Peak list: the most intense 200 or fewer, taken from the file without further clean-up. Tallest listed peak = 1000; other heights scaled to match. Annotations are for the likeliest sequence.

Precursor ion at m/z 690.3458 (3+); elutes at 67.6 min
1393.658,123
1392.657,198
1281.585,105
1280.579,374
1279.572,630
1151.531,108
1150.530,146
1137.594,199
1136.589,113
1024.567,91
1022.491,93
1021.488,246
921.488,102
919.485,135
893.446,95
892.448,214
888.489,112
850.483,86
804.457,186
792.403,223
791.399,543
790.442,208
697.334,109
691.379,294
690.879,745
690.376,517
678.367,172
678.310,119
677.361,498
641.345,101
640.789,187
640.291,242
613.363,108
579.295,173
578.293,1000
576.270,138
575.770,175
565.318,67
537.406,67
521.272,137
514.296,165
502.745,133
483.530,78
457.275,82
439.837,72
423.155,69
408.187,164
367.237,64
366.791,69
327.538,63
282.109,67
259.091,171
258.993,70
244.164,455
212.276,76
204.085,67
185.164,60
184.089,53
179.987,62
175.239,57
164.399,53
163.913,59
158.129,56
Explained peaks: 259.091 [int. EE], 408.187 [y3], 457.275 [y4-64], 514.296 [y5-64], 521.272 [y4], 575.770 [b9^2+], 576.270 [b9^2+ M+1], 578.293 [y5], 579.295 [y5 M+1], 613.363 [y6-64], 640.291 [b10^2+], 640.789 [b10^2+ M+1], 677.361 [y6], 678.310 [b5], 678.367 [y6 M+1], 790.442 [y7], 791.399 [b6], 792.403 [b6 M+1], 892.448 [b7], 893.446 [b7 M+1], 919.485 [y8], 1021.488 [b8], 1022.491 [b8 M+1], 1150.530 [b9], 1151.531 [b9 M+1], 1279.572 [b10], 1280.579 [b10 M+1], 1281.585 [b10 M+2], 1392.657 [b11], 1393.658 [b11 M+1]
Putative peptide: [Carbamidomethyl]-FRSETITEEELVGLM[Oxidation]NK
Estimated probability: 30%
Other possibilities: FRSE[Carbamidomethyl]TITEEELVGLM[Oxidation]NK, probability 15%
The site of the modification is ambiguous.
Measured neutral mass: 2068.016 Da

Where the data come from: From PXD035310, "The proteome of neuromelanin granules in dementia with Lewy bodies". Sample: Homo sapiens. The digesting enzyme was trypsin. The instrument was Orbitrap Fusion Lumos, and the fragmentation method was HCD.